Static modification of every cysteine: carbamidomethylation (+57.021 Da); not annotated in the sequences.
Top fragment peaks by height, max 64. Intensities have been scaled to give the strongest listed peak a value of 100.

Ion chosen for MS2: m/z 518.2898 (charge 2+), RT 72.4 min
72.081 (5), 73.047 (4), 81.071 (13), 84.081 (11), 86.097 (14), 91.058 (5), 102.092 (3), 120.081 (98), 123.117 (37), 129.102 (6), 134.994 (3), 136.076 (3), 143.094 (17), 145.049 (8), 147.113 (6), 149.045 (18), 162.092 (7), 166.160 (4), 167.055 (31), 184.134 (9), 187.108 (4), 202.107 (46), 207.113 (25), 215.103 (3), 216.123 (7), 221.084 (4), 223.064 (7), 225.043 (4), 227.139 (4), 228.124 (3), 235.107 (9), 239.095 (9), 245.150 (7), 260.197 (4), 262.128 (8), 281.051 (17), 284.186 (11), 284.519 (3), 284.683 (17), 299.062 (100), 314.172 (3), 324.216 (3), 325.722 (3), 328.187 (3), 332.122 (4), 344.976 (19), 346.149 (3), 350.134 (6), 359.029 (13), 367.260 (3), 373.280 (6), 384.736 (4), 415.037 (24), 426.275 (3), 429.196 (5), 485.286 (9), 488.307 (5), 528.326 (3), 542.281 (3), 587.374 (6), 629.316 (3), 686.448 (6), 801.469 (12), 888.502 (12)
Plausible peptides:
1) FSDVVDLLK - 0.99
Molecular formula: C48H78N10O15 | Intensity explained: 33% | Bonds covered: 8 of 8 | Neutral mass: 1034.565 Da
Peak identities:
72.081 5 imm(V)
73.047 4 ?
81.071 13 ?
84.081 11 imm(K-NH3)
86.097 14 imm(L/I)
91.058 5 ?
102.092 3 ?
120.081 98 imm(F)
123.117 37 ?
129.102 6 y1-H2O
134.994 3 ?
136.076 3 ?
143.094 17 ?
145.049 8 ?
147.113 6 y1
149.045 18 ?
162.092 7 ?
166.160 4 ?
167.055 31 ?
184.134 9 ?
187.108 4 ?
202.107 46 ?
207.113 25 a2
215.103 3 ?
216.123 7 ?
221.084 4 ?
223.064 7 ?
225.043 4 ?
227.139 4 ?
228.124 3 ?
235.107 9 b2
239.095 9 ?
245.150 7 ?
260.197 4 y2
262.128 8 ?
281.051 17 ?
284.186 11 ?
284.519 3 ?
284.683 17 ?
299.062 100 ?
314.172 3 int. DVV
324.216 3 ?
325.722 3 ?
328.187 3 int. VDL
332.122 4 b3-H2O
344.976 19 ?
346.149 3 ?
350.134 6 b3
359.029 13 ?
367.260 3 ?
373.280 6 y3
384.736 4 ?
415.037 24 ?
426.275 3 ?
429.196 5 int. DVVD
485.286 9 ?
488.307 5 y4
528.326 3 ?
542.281 3 ?
587.374 6 y5
629.316 3 ?
686.448 6 y6
801.469 12 y7
888.502 12 y8

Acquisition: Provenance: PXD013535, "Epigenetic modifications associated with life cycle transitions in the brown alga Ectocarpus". The sample was sourced from Ectocarpus siliculosus. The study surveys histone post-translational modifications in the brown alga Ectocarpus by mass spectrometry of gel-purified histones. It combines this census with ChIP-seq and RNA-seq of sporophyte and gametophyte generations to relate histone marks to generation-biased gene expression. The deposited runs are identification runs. The sample: strain: Ec32; material: histones from isolated nuclei; extract: acid-extracted histones, SDS-PAGE gel band, protease digest. Proteins were cut into peptides with trypsin. Which instrument and fragmentation? Q Exactive HF-X and HCD.